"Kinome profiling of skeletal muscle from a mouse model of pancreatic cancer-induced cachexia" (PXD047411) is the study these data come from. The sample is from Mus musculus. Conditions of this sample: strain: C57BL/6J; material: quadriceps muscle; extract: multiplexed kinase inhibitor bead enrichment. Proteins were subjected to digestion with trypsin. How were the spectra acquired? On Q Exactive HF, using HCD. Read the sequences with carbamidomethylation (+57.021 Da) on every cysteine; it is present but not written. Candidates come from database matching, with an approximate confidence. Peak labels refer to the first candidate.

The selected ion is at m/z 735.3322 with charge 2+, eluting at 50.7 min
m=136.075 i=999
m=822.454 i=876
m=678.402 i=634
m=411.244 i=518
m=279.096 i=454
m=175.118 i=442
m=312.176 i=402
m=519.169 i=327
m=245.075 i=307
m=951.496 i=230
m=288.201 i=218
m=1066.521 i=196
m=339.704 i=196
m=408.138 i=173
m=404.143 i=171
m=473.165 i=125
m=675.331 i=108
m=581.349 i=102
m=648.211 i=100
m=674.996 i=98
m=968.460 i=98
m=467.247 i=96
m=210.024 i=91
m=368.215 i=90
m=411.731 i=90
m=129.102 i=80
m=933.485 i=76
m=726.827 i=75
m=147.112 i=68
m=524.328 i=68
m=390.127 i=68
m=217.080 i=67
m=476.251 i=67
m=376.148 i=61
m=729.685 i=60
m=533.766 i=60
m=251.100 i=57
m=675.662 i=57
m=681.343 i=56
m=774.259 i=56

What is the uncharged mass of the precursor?
1468.650 Da, where the mass equals 2 times (m/z − 1.00728).

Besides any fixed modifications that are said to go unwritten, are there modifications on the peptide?
Yes, it is modified: cyclisation to pyroglutamate on the N-terminus.

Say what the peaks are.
{"y1 +R": 175.118, "y2 +H": 312.176, "y3 +V": 411.244, "y4 +I": 524.328, "y8": 822.454, "y8^2+": 411.731, "y9 +E": 951.496, "y9^2+": 476.251, "y10 +D": 1066.521, "y10^2+": 533.766, "b3 +[-17.0265]-QEY": 404.143, "b4 +D": 519.169, "b5 +E": 648.211, "y9-H2O": 933.485, "y9-H2O^2+": 467.247, "a3": 376.148, "prec-NH3^2+": 726.827, "internal-DE-CO": 217.080, "internal-DE": 245.075, "internal-YD-CO": 251.100, "internal-YD": 279.096, "internal-EYD-H2O": 390.127, "internal-EYD": 408.138, "Y immonium": 136.075}

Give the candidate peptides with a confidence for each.
[-17.0265]-QEYDEGGPSIVHR [99%]

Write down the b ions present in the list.
b3, b4 and b5.